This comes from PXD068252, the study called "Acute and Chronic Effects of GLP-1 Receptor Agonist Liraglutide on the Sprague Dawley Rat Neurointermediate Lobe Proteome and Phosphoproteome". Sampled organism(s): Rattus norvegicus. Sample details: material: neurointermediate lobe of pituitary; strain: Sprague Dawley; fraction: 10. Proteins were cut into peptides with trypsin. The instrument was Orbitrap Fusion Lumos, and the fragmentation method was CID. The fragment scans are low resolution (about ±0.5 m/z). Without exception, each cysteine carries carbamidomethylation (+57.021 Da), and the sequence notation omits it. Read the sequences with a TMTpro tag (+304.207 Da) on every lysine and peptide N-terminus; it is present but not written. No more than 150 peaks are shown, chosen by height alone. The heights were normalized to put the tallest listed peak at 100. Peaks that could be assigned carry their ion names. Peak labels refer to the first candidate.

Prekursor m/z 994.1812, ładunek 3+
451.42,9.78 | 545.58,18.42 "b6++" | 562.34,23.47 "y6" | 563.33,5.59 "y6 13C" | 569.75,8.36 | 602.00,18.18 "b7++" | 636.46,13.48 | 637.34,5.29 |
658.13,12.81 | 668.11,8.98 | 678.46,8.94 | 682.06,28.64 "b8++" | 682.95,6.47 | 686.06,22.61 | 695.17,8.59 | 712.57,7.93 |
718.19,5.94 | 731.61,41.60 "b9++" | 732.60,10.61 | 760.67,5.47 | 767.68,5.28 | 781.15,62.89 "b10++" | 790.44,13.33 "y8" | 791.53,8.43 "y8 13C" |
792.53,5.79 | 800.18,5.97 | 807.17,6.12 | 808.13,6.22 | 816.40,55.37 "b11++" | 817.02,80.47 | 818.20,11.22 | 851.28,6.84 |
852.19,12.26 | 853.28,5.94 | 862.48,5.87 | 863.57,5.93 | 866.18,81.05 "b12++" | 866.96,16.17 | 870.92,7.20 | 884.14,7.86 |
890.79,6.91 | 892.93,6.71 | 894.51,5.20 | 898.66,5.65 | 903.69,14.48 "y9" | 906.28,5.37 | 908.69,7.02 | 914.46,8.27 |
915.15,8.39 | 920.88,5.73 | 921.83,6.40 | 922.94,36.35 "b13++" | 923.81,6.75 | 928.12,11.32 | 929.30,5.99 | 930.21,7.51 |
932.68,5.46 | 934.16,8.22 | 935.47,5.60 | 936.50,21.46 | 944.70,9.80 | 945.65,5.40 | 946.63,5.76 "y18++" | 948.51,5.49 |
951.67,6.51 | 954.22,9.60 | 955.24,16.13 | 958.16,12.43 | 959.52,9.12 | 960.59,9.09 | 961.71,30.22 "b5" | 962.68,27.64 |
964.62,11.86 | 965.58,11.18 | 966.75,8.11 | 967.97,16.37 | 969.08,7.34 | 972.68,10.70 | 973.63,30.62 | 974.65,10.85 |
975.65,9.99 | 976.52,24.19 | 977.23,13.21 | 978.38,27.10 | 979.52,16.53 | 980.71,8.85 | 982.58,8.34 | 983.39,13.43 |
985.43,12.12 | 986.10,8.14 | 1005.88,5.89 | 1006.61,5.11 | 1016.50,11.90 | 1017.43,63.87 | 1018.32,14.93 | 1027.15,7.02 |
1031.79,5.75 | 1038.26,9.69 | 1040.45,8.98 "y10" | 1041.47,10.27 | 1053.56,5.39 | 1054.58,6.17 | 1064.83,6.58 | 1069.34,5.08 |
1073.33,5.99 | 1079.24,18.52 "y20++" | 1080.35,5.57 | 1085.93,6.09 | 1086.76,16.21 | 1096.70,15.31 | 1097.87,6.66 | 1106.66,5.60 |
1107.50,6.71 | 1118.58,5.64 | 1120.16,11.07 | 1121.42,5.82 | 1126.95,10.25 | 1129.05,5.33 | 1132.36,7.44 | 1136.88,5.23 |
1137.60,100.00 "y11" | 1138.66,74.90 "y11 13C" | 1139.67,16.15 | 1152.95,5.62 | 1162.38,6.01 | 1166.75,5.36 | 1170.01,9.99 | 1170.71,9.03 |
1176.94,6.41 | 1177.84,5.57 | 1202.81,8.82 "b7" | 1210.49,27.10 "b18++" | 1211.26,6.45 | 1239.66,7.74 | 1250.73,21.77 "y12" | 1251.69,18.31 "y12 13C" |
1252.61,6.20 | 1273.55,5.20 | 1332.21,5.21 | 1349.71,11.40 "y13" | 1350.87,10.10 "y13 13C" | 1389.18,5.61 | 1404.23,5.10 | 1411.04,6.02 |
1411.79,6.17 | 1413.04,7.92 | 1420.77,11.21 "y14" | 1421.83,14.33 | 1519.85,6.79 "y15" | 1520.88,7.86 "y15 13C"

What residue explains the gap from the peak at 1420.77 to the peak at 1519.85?
A gap of 99.08 fits valine (V), residue mass 99.07.

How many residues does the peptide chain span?
The peptide is 24 residues long.

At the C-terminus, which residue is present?
Arginine (R).

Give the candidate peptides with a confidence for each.
1. TCEEHQLCVVAVLPHILDTGATGR | 99%

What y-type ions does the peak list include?
y6, y8, y9, y10, y11, y12, y13, y14, y15, y18 and y20.

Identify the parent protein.
Protein disulfide-isomerase A6 (Pdia6, Q63081), residues 290 to 313.

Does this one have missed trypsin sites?
Zero.